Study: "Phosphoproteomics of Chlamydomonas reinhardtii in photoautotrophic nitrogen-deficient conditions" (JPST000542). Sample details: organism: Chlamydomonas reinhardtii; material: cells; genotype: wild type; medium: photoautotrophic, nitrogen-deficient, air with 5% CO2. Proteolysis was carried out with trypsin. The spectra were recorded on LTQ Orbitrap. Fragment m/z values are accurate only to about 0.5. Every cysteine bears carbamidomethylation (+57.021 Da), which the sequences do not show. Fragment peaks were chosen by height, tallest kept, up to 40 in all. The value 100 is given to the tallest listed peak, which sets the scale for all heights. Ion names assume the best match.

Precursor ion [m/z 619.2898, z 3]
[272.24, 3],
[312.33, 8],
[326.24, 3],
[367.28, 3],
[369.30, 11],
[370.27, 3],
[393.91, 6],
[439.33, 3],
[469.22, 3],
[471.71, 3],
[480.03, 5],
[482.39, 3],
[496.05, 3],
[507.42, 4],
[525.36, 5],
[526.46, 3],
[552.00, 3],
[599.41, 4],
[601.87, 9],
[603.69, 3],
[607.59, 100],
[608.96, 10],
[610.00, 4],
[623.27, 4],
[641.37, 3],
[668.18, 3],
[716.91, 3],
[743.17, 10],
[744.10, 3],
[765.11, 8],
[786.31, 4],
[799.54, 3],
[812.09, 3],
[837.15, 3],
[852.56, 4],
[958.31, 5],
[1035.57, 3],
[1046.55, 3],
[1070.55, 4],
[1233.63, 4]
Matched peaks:
272.24,y2
786.31,y6
958.31,y8
641.37,b6
1070.55,b11
1233.63,b12
525.36,y5-H3PO4
469.22,b10-H2O^2
Rank 1: QLGTLQLGSGDYPSS[+79.9663]PR (0.90); or QLGTLQLGSGDYPS[+79.9663]SPR (0.05)
Modifications: phosphorylation on S15
Chemical formula: C76H123N22O30P
Share of listed intensity explained: 11%
Cleavages seen: 5 of 16
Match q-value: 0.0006
Neutral mass: 1854.848 Da
Order not fixed by the main ion series: Q1-Q6, L7-S9, G10-D11, P13-S15, P16-R17